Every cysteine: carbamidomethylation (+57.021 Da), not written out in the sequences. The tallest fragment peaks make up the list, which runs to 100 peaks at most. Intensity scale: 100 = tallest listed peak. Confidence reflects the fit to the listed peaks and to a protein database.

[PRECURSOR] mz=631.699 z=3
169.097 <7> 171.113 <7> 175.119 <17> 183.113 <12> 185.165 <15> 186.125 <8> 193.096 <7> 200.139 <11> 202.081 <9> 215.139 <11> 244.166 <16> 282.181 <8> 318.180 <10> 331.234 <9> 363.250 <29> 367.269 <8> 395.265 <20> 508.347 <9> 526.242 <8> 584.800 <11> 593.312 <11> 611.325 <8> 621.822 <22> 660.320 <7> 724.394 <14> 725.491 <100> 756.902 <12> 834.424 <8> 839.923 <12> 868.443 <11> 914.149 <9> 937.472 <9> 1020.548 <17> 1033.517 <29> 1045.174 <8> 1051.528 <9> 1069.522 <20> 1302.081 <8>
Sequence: VAHTTTLGSSNVPAILLAK, 90%
Mods: none; Molecular formula: C84H145N23O26; Monoisotopic mass: 1892.0731 Da; Matched intensity: 56%; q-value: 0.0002; Measured neutral mass: 1892.075 Da; Order taken from the database: V1-A2, H3-L7, G8-S9, S10-N11, P13-L16, L17-K19
Ions assigned: y_3 at 331.234, y_7 at 725.491, y_7(2+) at 363.250, b_2 at 171.113, b_7 at 724.394, b_9 at 868.443, b_11 at 1069.522, b_12(2+) at 584.800, y_2-H2O at 200.139, b_6-H2O at 593.312, b_10-H2O at 937.472, b_11-H2O at 1051.528, PA internal at 169.097, SN internal at 202.081, TL internal at 215.139, PAI internal at 282.181, PAIL internal at 395.265, PAILL internal at 508.347

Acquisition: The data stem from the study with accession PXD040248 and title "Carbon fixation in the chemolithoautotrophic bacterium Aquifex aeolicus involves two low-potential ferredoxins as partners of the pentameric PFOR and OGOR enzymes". Sample source (organism): Aquifex aeolicus. Sample conditions: strain: VF5; material: cells; medium: SME mineral medium with H2/CO2 and thiosulfate; time: late exponential phase; extract: soluble fraction. For digestion, trypsin was used. The fragmentation method was HCD, and the measurements were made on Q Exactive.